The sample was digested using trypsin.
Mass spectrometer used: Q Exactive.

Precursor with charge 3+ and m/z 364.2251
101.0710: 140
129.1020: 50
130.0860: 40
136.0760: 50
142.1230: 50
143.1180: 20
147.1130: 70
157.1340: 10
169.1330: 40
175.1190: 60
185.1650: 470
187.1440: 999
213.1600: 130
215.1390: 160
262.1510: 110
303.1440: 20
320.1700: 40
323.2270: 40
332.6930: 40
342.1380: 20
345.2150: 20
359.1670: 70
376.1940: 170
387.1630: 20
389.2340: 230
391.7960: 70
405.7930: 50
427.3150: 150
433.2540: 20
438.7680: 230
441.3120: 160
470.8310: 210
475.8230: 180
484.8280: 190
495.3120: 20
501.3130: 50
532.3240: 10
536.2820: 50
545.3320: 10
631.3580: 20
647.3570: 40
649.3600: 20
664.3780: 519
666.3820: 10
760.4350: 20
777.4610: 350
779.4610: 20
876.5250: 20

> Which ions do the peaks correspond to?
[(147.1130, "y1 +K"), (345.2150, "y3 +PT"), (501.3130, "y4 +R"), (664.3780, "y5 +Y"), (332.6930, "y5++"), (777.4610, "y6 +L"), (389.2340, "y6++"), (876.5250, "y7 +V"), (438.7680, "y7++"), (495.3120, "y8++ +L"), (215.1390, "b2 +TL"), (129.1020, "y1-H2O"), (130.0860, "y1-NH3"), (647.3570, "y5-NH3"), (760.4350, "y6-NH3"), (187.1440, "a2"), (185.1650, "LV-CO internal"), (213.1600, "LV internal"), (320.1700, "YR internal"), (433.2540, "LYR internal"), (532.3240, "VLYR internal"), (136.0760, "immonium Y")]

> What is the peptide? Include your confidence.
TLVLYRPTK
Estimated confidence: 0.99